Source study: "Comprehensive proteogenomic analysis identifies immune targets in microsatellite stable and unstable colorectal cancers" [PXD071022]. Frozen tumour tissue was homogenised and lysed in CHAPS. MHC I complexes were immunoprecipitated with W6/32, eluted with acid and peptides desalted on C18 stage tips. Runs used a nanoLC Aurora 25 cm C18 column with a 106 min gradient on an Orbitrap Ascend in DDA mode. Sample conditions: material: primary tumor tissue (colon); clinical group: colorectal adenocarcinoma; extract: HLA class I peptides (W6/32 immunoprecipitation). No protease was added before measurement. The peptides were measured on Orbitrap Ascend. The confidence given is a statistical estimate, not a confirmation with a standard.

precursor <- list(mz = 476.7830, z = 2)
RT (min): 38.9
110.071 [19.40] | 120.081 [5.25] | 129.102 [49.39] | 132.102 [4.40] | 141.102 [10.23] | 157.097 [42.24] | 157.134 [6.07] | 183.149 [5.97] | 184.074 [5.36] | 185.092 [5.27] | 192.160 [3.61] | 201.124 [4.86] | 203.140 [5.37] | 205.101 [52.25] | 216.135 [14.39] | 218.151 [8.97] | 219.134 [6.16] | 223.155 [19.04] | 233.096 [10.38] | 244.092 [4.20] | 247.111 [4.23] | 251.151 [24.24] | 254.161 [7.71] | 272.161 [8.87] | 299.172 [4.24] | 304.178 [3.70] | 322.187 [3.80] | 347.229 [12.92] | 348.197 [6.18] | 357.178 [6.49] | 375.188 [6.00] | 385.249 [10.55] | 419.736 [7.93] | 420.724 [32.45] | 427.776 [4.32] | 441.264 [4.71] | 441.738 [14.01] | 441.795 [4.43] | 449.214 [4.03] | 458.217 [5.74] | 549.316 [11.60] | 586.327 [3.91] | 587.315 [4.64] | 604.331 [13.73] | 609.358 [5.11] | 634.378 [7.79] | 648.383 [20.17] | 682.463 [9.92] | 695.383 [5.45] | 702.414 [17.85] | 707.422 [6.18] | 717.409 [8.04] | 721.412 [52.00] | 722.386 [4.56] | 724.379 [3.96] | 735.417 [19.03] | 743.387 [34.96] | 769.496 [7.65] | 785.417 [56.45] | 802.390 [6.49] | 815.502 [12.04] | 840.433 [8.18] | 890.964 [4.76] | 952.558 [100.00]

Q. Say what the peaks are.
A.
mz,ion
110.071,imm H
201.124,y2-NH3
218.151,y2
223.155,a2
251.151,b2
304.178,b3-H2O
322.187,b3
549.316,b5
648.383,b6
702.414,y7
707.422,a7
717.409,b7-H2O
735.417,b7
815.502,y8
952.558,precursor

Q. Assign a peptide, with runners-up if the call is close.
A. HLAINVSKA - confident

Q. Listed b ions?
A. b2, b3, b5, b6 and b7.